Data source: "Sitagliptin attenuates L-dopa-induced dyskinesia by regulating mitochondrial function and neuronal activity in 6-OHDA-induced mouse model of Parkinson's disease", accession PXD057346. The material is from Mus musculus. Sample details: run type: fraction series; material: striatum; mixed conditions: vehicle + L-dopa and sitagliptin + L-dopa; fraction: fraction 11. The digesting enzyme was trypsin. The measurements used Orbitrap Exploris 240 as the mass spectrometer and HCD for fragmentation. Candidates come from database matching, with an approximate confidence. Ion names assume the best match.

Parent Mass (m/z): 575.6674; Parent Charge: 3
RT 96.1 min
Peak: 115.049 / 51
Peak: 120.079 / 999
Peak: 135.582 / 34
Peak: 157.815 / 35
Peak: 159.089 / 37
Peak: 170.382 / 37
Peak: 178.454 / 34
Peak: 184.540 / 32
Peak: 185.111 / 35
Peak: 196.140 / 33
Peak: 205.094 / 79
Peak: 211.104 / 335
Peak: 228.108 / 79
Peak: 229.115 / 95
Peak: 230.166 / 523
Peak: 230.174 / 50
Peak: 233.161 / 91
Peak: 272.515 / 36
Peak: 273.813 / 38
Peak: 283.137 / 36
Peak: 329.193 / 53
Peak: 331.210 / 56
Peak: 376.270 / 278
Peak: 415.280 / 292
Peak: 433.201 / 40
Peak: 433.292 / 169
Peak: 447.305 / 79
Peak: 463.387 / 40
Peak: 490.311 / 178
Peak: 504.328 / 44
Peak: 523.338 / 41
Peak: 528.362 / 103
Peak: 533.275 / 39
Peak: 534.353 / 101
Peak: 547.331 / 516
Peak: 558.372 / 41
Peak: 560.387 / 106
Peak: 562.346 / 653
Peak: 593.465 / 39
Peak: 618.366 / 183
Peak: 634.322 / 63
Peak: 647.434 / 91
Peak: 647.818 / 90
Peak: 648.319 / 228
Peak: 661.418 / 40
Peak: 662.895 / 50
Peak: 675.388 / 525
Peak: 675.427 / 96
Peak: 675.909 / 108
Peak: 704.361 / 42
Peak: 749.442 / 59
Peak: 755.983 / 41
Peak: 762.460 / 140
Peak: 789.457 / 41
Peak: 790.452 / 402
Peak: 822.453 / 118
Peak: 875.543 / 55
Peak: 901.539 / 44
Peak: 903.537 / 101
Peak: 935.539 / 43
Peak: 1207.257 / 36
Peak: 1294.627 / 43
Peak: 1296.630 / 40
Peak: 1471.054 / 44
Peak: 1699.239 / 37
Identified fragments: 376.270 y(1) +K[+229.1629], 433.292 y(2) +G, 490.311 y(3) +G, 547.331 y(4) +G, 618.366 y(5) +A, 675.388 y(6) +G, 822.453 y(7) +F, 935.539 y(8) +L, 229.115 b(2) +[+42.0106]-SV, 433.201 b(4) +FG, 790.452 b(5) +K[+229.1629], 903.537 b(6) +L, 415.280 y(2)-H2O, 211.104 b(2)-H2O, 762.460 a(5), 875.543 a(6), 115.049 internal GG, 205.094 internal FG, 528.362 internal GK[+229.1629]L, 562.346 internal FGK[+229.1629], 675.427 internal FGK[+229.1629]L, 120.079 immonium F, 230.166 tag ion
Proposed peptide: [+42.0106]-SVFGK[+229.1629]LFGAGGGK[+229.1629] - 0.99
Elemental formula: C75[13C]8H131N17[15N]2O20
Theoretical neutral mass: 1724.0027 Da
Error: -12.9 ppm
Share of listed intensity explained: 72%
Source protein: Charged multivesicular body protein 4b (Chmp4b, Q9D8B3)
Precursor neutral mass: 1723.980 Da